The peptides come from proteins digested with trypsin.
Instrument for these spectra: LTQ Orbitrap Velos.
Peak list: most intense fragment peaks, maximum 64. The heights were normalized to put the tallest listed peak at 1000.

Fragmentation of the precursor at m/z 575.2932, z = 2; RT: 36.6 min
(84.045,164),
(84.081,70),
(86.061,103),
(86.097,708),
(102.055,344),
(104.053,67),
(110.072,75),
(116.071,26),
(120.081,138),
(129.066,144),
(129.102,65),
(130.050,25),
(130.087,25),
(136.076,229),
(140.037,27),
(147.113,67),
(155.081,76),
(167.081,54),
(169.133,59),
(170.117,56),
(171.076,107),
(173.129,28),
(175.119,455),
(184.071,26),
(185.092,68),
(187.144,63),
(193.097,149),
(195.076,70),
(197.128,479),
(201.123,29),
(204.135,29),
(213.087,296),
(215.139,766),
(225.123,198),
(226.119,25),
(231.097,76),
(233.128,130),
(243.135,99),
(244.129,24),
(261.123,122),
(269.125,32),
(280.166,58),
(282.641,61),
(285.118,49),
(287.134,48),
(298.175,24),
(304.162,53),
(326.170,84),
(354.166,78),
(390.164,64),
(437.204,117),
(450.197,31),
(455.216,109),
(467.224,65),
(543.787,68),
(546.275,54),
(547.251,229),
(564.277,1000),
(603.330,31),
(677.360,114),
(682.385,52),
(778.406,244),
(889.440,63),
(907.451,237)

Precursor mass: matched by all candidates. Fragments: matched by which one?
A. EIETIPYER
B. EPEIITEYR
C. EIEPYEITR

Pick A, EIETIPYER.

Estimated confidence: 0.99
Fragment assignments:
* 175.119 = y1
* 304.162 = y2
* 467.224 = y3
* 564.277 = y4
* 282.641 = y4++
* 677.360 = y5
* 778.406 = y6
* 907.451 = y7
* 243.135 = b2
* 287.134 = y2-NH3
* 450.197 = y3-NH3
* 547.251 = y4-NH3
* 889.440 = y7-H2O
* 225.123 = b2-H2O
* 354.166 = b3-H2O
* 455.216 = b4-H2O
* 102.055 = a1
* 215.139 = a2
* 213.087 = internal-ET-H2O
* 231.097 = internal-ET
* 233.128 = internal-PY-CO
* 261.123 = internal-PY
* 390.164 = internal-PYE
* 84.045 = imm. E-H2O
* 86.097 = imm. L/I
* 136.076 = imm. Y